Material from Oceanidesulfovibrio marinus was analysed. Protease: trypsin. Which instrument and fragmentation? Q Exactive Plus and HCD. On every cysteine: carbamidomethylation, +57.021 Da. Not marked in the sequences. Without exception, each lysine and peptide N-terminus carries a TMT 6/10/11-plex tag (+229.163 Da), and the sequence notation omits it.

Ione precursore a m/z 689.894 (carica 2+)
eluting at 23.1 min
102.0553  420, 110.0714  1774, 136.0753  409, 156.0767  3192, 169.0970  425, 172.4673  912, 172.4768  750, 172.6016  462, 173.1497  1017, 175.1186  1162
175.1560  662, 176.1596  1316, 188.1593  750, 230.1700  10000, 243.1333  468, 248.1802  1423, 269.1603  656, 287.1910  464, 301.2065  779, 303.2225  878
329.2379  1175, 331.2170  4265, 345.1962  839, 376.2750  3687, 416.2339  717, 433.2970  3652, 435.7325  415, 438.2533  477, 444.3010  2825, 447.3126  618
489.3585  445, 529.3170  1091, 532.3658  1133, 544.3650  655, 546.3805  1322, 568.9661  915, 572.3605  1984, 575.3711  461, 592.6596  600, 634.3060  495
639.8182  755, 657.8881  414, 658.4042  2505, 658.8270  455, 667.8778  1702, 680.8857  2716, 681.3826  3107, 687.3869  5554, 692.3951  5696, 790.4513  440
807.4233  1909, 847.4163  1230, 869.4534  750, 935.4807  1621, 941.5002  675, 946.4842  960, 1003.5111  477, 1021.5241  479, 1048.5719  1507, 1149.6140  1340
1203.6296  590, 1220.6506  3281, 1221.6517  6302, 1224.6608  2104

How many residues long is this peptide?
It has 8 residues.

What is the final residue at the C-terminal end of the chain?
That is lysine (K).

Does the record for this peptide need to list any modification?
No, none.

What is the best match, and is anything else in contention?
TLQDCVGK
Reliability: confident

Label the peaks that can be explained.
230.17: cleaved tag, 303.22: a1, 331.22: b1, 376.28: y1, 433.30: y2, 444.30: b2, 532.37: y3, 544.37: a3, 572.36: b3, 680.89: prec-H2O^2+, 681.38: prec-NH3^2+, 687.39: b4, 692.40: y4, 807.42: y5, 847.42: b5, 935.48: y6, 946.48: b6, 1003.51: b7, 1048.57: y7

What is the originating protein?
Phosphate/phosphite/phosphonate ABC transporter substrate-binding protein (E8L03_16715, A0ABX6NL18), residues 125 to 132 (shared; other genes: 1).

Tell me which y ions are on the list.
y1, y2, y3, y4, y5, y6 and y7.